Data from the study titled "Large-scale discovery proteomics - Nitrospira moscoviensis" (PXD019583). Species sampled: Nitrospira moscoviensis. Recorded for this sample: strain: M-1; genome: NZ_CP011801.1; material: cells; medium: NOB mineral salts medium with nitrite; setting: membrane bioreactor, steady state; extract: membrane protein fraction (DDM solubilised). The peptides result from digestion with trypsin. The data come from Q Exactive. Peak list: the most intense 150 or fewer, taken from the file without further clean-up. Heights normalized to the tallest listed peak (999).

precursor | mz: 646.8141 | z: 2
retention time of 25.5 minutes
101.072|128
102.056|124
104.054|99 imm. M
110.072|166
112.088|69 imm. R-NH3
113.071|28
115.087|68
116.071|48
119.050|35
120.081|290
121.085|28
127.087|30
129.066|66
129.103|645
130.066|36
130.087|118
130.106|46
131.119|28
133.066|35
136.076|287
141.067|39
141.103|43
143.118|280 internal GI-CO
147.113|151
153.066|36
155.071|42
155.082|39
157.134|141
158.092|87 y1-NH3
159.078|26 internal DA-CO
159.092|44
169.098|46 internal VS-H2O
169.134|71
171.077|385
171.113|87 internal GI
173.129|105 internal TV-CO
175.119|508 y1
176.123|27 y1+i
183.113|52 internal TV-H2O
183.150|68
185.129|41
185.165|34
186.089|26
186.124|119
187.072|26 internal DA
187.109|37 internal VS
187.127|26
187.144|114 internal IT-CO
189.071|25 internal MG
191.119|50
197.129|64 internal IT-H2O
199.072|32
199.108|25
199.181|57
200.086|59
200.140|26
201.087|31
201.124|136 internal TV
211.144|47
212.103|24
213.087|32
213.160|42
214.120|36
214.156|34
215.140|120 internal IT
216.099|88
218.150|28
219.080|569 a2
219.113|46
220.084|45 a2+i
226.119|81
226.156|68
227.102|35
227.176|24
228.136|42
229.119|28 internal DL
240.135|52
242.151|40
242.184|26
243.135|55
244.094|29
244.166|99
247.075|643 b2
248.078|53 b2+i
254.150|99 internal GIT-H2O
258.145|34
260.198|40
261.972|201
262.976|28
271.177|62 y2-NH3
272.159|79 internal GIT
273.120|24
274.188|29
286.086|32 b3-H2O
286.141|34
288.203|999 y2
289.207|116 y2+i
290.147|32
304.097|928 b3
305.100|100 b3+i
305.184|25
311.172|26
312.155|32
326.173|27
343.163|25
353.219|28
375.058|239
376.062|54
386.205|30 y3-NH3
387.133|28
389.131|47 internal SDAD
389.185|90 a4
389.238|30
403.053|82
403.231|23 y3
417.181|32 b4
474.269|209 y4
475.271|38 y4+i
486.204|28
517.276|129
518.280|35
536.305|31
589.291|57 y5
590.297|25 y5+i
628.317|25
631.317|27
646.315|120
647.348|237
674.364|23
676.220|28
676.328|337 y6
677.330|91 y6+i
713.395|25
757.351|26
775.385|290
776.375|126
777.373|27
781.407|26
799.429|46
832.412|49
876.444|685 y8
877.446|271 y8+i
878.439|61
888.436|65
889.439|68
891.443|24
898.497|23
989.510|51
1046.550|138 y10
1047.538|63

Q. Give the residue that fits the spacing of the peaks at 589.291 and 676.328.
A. The separation is 87.037, consistent with serine (S) at residue mass 87.032.

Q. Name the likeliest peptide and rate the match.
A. DMGITVSDADLR
ID confidence: 99%

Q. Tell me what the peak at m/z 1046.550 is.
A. The peak at m/z 1046.550 is the ion y10, which here means the last 10 residues (GITVSDADLR), charge 1+.

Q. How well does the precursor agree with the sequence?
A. Computed m/z 646.8112, giving +4.5 ppm error.

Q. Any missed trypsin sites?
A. Missed cleavages: none.